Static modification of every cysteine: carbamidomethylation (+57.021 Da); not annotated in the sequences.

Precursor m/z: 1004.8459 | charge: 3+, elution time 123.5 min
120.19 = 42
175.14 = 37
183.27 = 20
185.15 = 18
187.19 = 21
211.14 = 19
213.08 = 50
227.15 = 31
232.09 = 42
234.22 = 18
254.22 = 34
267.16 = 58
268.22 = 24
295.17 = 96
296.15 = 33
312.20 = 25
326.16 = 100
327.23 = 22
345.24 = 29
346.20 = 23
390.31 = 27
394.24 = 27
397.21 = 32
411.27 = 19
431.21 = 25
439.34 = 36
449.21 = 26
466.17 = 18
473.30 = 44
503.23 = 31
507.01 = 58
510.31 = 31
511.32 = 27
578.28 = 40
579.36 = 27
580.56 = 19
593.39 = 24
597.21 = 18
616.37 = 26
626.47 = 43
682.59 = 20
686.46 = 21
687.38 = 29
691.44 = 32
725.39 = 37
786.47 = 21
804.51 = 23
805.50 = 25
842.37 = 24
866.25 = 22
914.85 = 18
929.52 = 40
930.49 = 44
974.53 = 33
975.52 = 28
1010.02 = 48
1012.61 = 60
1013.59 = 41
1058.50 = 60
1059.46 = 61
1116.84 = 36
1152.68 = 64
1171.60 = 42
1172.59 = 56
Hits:
1. GTLPDLLATLSTVYEYDADGLLLEHHR | 0.90
Modifications: none
Chemical formula: C135H210N34O44
Error: -2.7 ppm
Matched intensity: 17%
Cleavages seen: 11 of 26
Source protein: Putative virion structural protein 25 (SPN3US_0258, G5DF01)
Organism: Salmonella phage
Precursor neutral mass: 3011.516 Da
Residues whose order the peaks leave open: G1-P4, D5-L6, L7-A8, T9-V13, Y14-D19, G20-L21
Fragment annotation:
120.19 = 42 "?"
175.14 = 37 "y1+"
183.27 = 20 "?"
185.15 = 18 "b4++"
187.19 = 21 "?"
211.14 = 19 "?"
213.08 = 50 "?"
227.15 = 31 "?"
232.09 = 42 "?"
234.22 = 18 "?"
254.22 = 34 "?"
267.16 = 58 "?"
268.22 = 24 "?"
295.17 = 96 "?"
296.15 = 33 "?"
312.20 = 25 "y2+"
326.16 = 100 "?"
327.23 = 22 "?"
345.24 = 29 "?"
346.20 = 23 "?"
390.31 = 27 "?"
394.24 = 27 "?"
397.21 = 32 "?"
411.27 = 19 "?"
431.21 = 25 "y3-H2O+"
439.34 = 36 "?"
449.21 = 26 "y3+"
466.17 = 18 "b5-H2O+"
473.30 = 44 "?"
503.23 = 31 "?"
507.01 = 58 "?"
510.31 = 31 "?"
511.32 = 27 "?"
578.28 = 40 "y4+"
579.36 = 27 "?"
580.56 = 19 "?"
593.39 = 24 "?"
597.21 = 18 "b6+"
616.37 = 26 "?"
626.47 = 43 "?"
682.59 = 20 "?"
686.46 = 21 "?"
687.38 = 29 "?"
691.44 = 32 "y5+"
725.39 = 37 "?"
786.47 = 21 "y6-H2O+"
804.51 = 23 "y6+"
805.50 = 25 "?"
842.37 = 24 "?"
866.25 = 22 "y14++"
914.85 = 18 "?"
929.52 = 40 "?"
930.49 = 44 "?"
974.53 = 33 "y8+"
975.52 = 28 "?"
1010.02 = 48 "?"
1012.61 = 60 "?"
1013.59 = 41 "?"
1058.50 = 60 "?"
1059.46 = 61 "?"
1116.84 = 36 "y19++"
1152.68 = 64 "?"
1171.60 = 42 "?"
1172.59 = 56 "?"

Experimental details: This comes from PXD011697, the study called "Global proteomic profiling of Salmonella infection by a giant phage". Source species: Salmonella phage SPN3US. Recorded for this sample: material: cells; medium: M9CA medium with glucose. The digestion used trypsin. The measurements were made on Orbitrap Fusion Lumos. Fragments were measured at unit resolution, so match them within 0.5 m/z.